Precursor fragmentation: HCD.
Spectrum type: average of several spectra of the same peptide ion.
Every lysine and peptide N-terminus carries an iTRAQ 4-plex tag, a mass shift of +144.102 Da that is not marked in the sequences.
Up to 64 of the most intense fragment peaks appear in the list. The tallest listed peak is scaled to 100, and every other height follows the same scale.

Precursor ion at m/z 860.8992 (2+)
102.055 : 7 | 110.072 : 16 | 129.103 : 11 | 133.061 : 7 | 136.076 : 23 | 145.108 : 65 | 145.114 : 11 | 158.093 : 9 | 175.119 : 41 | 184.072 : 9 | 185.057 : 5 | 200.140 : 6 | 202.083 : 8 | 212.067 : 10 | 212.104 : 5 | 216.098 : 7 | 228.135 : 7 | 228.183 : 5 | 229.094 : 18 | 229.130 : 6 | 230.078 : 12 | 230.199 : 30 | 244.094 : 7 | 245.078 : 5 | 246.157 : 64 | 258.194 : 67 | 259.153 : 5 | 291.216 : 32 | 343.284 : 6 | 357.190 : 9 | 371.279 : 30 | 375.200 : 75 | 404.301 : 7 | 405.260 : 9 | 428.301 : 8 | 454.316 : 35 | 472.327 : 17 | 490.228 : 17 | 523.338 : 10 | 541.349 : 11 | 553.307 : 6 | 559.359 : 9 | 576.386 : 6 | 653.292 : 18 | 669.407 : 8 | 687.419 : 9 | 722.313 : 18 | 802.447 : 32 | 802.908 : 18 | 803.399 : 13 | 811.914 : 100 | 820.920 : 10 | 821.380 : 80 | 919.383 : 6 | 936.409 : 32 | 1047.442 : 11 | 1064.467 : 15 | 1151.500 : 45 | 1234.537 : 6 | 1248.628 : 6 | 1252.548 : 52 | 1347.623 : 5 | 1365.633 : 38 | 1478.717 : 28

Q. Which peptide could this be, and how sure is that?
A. LLTSQDVS[Phospho]YDEAR
ID confidence: 99%
Lower-ranked matches: n/a

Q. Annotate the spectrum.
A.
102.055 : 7 imm(E) | 110.072 : 16 unknown | 129.103 : 11 unknown | 133.061 : 7 unknown | 136.076 : 23 imm(Y) | 145.108 : 65 whole tag | 145.114 : 11 unknown | 158.093 : 9 y1-NH3 | 175.119 : 41 y1 | 184.072 : 9 unknown | 185.057 : 5 unknown | 200.140 : 6 unknown | 202.083 : 8 unknown | 212.067 : 10 unknown | 212.104 : 5 unknown | 216.098 : 7 internal SQ | 228.135 : 7 unknown | 228.183 : 5 unknown | 229.094 : 18 unknown | 229.130 : 6 y2-NH3 | 230.078 : 12 unknown | 230.199 : 30 a1 | 244.094 : 7 internal QD | 245.078 : 5 internal DE | 246.157 : 64 y2 | 258.194 : 67 b1 | 259.153 : 5 unknown | 291.216 : 32 unknown | 343.284 : 6 a2 | 357.190 : 9 y3-H2O | 371.279 : 30 b2 | 375.200 : 75 y3 | 404.301 : 7 unknown | 405.260 : 9 unknown | 428.301 : 8 unknown | 454.316 : 35 b3-H2O | 472.327 : 17 b3 | 490.228 : 17 y4 | 523.338 : 10 unknown | 541.349 : 11 b4-H2O | 553.307 : 6 unknown | 559.359 : 9 b4 | 576.386 : 6 unknown | 653.292 : 18 y5 | 669.407 : 8 b5-H2O | 687.419 : 9 b5 | 722.313 : 18 y6-H3PO4 | 802.447 : 32 b6 | 802.908 : 18 unknown | 803.399 : 13 unknown | 811.914 : 100 precursor-H3PO4²⁺ | 820.920 : 10 unknown | 821.380 : 80 y7-H3PO4 | 919.383 : 6 unknown | 936.409 : 32 y8-H3PO4 | 1047.442 : 11 unknown | 1064.467 : 15 y9-H3PO4 | 1151.500 : 45 y10-H3PO4 | 1234.537 : 6 unknown | 1248.628 : 6 b10-H3PO4 | 1252.548 : 52 y11-H3PO4 | 1347.623 : 5 unknown | 1365.633 : 38 y12-H3PO4 | 1478.717 : 28 unknown

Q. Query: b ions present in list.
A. b1, b2, b3, b4, b5 and b6.